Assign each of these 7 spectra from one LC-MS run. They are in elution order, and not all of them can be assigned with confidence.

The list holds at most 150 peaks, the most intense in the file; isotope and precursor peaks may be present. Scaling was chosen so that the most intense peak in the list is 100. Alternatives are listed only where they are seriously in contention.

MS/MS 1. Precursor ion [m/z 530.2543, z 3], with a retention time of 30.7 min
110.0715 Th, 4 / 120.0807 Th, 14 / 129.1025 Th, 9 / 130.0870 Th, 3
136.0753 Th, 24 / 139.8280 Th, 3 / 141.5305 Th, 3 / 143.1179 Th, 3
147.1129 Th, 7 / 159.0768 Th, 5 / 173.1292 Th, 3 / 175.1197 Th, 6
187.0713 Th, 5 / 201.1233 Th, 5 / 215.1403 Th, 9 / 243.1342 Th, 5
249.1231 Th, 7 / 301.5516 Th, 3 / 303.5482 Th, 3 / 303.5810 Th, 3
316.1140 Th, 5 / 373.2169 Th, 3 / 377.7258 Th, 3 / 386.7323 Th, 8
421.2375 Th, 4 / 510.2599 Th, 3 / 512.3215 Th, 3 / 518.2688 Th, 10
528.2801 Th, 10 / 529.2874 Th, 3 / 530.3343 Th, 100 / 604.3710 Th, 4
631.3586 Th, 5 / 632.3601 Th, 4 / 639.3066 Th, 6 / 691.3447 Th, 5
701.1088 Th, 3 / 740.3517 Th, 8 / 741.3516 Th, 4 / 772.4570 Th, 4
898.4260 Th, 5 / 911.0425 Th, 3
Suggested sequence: KGSTPGYSATEDTFK
Confidence: 90%
Chemical formula: C69H105N17O26
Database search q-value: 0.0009
Annotation: 120.08 (Imm-F); 129.10 (y(1)-H2O); 130.09 (y(1)-NH3); 136.08 (Imm-Y); 147.11 (y(1)); 510.26 (y(4)); 528.28 (b(6)); 529.29 (b(6) iso1); 639.31 (y(5)); 691.34 (b(7)); 740.35 (y(6)); 741.35 (y(6) iso1); 898.43 (y(8))

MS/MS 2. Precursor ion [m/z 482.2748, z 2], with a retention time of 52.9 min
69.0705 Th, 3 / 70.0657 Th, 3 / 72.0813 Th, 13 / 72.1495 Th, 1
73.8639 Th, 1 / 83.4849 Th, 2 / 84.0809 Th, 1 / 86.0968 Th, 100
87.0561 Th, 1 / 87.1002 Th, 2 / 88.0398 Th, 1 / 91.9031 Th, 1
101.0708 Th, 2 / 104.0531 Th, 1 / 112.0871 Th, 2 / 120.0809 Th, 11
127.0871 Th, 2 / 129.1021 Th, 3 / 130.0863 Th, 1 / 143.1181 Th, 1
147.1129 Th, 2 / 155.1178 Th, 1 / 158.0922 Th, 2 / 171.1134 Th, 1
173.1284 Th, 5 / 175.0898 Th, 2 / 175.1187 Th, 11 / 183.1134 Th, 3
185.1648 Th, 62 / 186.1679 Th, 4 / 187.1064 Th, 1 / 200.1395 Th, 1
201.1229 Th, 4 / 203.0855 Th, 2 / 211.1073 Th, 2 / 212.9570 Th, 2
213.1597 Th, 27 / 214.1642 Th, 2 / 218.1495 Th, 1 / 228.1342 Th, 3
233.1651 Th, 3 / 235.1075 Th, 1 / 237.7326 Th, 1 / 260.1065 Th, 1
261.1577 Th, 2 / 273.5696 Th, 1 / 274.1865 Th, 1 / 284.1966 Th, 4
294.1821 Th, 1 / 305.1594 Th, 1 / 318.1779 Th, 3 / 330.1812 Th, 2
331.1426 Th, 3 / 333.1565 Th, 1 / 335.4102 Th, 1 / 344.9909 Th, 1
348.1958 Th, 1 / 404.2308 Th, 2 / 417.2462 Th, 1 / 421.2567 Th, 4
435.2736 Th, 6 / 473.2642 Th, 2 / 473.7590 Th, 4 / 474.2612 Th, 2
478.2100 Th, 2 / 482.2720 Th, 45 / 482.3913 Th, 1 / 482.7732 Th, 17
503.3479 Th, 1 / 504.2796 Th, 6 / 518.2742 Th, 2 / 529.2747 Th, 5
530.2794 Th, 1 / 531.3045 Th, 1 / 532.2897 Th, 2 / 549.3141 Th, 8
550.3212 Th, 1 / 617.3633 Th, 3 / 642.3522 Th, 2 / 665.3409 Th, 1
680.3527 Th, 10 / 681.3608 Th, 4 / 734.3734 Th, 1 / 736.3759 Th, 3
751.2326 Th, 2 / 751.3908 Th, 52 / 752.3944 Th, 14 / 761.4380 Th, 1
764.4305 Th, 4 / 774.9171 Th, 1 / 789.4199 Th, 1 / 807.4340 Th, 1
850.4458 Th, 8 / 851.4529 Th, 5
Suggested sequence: IVAMQFVR
Confidence: 99%
Chemical formula: C44H74N12O10S
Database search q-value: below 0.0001
Annotation: 72.08 (Imm-V); 86.10 (Imm-L/I); 87.10 (Imm-L/I iso1); 101.07 (Imm-Q); 104.05 (Imm-M); 112.09 (Imm-R-NH3); 120.08 (Imm-F); 143.12 (VA-CO internal); 158.09 (y(1)-NH3); 171.11 (VA internal); 175.09 (AM-CO internal); 175.12 (y(1)); 185.16 (a(2)); 186.17 (a(2) iso1); 203.09 (AM internal); 213.16 (b(2)); 214.16 (b(2) iso1); 260.11 (MQ internal); 274.19 (y(2)); 284.20 (b(3)); 331.14 (AMQ internal); 404.23 (y(3)-NH3); 421.26 (y(3)); 473.76 (p-NH3(2+)); 474.26 (p-NH3(2+) iso1); 478.21 (AMQF internal); 482.27 (p(2+)); 482.77 (p(2+) iso1); 531.30 (y(4)-H2O); 532.29 (y(4)-NH3); 549.31 (y(4)); 550.32 (y(4) iso1); 680.35 (y(5)); 681.36 (y(5) iso1); 751.39 (y(6)); 752.39 (y(6) iso1)
Apparently also in the isolation window: LSFISVGNK, 2+, precursor 482.78. Ions: 147.11 (y(1)); 201.12 (b(2)); 261.16 (y(2)); 318.18 (y(3)); 417.25 (y(4)); 504.28 (y(5)); 617.36 (y(6)); 764.43 (y(7))

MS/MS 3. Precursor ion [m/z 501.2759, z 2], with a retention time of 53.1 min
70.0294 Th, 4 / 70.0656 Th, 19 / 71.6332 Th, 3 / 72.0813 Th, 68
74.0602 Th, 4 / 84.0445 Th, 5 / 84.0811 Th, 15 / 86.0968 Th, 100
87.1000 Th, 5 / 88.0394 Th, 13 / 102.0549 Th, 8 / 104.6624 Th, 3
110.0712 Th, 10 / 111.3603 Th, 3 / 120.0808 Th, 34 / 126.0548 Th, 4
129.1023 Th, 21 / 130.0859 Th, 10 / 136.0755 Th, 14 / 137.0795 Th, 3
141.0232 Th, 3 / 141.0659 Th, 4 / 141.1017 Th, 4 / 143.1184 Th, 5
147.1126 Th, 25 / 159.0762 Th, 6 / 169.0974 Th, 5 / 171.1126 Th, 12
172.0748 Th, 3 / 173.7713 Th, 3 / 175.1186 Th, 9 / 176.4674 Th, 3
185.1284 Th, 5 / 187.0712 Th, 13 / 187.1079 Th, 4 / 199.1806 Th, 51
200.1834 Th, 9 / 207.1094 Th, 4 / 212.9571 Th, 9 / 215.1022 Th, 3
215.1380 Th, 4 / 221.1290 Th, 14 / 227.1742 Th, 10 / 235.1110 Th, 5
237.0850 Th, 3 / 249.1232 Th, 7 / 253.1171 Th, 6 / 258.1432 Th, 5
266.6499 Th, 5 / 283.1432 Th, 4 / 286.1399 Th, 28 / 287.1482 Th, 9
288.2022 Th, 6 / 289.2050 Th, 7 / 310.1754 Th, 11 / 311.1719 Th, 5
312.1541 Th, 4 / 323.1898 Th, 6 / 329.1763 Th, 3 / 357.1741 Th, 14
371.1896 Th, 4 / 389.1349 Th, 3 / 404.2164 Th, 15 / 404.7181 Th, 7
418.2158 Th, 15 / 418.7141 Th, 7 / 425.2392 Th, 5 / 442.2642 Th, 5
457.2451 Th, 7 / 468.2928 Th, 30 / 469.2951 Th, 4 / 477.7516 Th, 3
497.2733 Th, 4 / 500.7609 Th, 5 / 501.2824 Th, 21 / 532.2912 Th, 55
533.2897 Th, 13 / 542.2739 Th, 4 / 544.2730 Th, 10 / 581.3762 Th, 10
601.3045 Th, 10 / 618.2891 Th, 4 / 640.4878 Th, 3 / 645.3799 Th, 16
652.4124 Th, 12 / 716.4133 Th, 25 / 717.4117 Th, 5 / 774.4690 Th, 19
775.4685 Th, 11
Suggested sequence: ADVALPM(+15.99)LR
Confidence: 99%
Chemical formula: C43H76N12O13S
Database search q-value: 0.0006
Annotation: 70.07 (Imm-P); 72.08 (Imm-V); 86.10 (Imm-L/I); 87.10 (Imm-L/I iso1); 88.04 (Imm-D); 143.12 (VA-CO internal); 159.08 (a(2)); 171.11 (VA internal); 175.12 (y(1)); 185.13 (AL internal); 187.07 (b(2)); 187.11 (DV-CO internal); 215.10 (DV internal); 258.14 (a(3)); 266.65 (y(4)(2+)); 286.14 (b(3)); 288.20 (y(2)); 323.19 (y(5)(2+)); 357.17 (b(4)); 418.22 (y(3)-NH3); 457.25 (y(8)-NH3(2+)); 468.29 (y(4)-CH4SO); 469.30 (y(4)-CH4SO iso1); 532.29 (y(4)); 533.29 (y(4) iso1); 581.38 (y(5)-CH4SO); 645.38 (y(5)); 652.41 (y(6)-CH4SO); 716.41 (y(6)); 717.41 (y(6) iso1)

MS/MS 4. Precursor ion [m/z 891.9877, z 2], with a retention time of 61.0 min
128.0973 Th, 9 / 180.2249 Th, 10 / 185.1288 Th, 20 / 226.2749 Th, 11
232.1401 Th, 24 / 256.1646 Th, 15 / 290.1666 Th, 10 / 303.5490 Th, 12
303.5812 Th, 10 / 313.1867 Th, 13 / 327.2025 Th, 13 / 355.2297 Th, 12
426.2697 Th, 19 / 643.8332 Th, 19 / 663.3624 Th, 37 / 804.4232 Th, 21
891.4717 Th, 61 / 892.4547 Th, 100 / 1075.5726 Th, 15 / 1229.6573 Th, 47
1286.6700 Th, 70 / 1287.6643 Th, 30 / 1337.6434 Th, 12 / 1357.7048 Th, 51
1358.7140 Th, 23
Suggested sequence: LAAAVAGPGGLTGSTLVDGR
Confidence: 90%
Chemical formula: C76H131N23O26
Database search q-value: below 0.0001
Annotation: 185.13 (b(2)); 232.14 (y(2)); 256.16 (b(3)); 313.19 (AAAV internal); 327.20 (b(4)); 426.27 (b(5)); 643.83 (y(14)(2+)); 804.42 (y(8)); 1075.57 (y(11)); 1229.66 (y(13)); 1286.67 (y(14)); 1287.66 (y(14) iso1); 1357.70 (y(15)); 1358.71 (y(15) iso1)

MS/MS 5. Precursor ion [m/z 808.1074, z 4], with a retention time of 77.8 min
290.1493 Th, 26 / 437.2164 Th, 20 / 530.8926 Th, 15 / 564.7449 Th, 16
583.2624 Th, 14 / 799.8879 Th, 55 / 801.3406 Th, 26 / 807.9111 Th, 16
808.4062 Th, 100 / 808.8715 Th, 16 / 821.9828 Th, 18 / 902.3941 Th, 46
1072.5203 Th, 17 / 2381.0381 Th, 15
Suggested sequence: AAFFVTLDETEQGYREEDPETSMDSYAK
Confidence: 60%
Annotation: 290.15 (b(3)); 437.22 (b(4)); 564.74 (y(10)(2+)); 801.34 (y(7)); 902.39 (y(8))

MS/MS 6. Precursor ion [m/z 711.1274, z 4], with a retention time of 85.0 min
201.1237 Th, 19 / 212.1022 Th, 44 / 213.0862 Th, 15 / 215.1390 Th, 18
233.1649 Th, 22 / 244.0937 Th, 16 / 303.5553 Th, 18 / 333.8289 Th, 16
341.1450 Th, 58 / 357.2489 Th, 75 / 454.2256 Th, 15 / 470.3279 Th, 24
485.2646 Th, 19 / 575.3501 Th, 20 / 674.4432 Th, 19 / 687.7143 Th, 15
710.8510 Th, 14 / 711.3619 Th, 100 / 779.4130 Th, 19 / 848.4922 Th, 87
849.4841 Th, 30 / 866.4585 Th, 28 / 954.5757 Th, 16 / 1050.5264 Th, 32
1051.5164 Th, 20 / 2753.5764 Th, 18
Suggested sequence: IANLMHVSPSLFTEPNEISQYLPIK
Confidence: 90%
Chemical formula: C130H205N31O38S
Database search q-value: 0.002
Annotation: 201.12 (SL internal); 212.10 (PN internal); 341.15 (EPN internal); 357.25 (y(3)); 454.23 (PNEI internal); 470.33 (y(4)); 779.41 (b(7)); 848.49 (y(7)); 866.46 (b(8)); 1050.53 (b(10))

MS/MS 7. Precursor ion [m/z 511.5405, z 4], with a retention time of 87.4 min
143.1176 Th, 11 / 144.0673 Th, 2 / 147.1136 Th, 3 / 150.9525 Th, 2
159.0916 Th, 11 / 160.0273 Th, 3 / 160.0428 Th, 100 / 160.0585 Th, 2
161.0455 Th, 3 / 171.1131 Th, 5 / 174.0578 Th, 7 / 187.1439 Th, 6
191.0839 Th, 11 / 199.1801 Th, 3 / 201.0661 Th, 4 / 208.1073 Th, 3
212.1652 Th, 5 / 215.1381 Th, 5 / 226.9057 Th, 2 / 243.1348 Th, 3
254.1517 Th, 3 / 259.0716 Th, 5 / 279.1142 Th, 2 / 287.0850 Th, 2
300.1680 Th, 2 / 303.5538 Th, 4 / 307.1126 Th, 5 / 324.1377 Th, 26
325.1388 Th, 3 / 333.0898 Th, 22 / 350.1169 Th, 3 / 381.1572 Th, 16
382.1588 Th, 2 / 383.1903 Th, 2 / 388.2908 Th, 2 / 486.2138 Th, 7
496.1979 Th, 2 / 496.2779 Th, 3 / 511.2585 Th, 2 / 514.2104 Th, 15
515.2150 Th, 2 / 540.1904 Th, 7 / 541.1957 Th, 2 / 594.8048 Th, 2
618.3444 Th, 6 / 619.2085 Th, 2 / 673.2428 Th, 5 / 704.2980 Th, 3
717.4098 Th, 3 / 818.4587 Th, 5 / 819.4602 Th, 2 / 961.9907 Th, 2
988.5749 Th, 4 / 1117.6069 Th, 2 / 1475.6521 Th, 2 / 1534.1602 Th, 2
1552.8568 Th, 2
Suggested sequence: GLTLIELWEGLTVDDIKK
Confidence: 90%
Chemical formula: C94H155N21O29
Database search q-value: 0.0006
Annotation: 143.12 (a(2)); 147.11 (y(1)); 159.09 (Imm-W); 171.11 (b(2)); 254.15 (b(3)-H2O); 388.29 (y(3)); 618.34 (y(5)); 717.41 (y(6)); 818.46 (y(7)); 819.46 (y(7) iso1); 988.57 (y(9)); 1117.61 (y(10))

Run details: The sample originates from Bos taurus. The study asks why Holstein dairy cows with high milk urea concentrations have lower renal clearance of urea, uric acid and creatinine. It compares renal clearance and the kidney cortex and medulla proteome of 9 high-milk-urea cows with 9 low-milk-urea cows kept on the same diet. Conditions of this sample: strain: German Holstein; material: kidney cortex and medulla; medium: total mixed ration, 15% crude protein. The peptides result from digestion with trypsin. For these measurements the instrument was Q Exactive HF.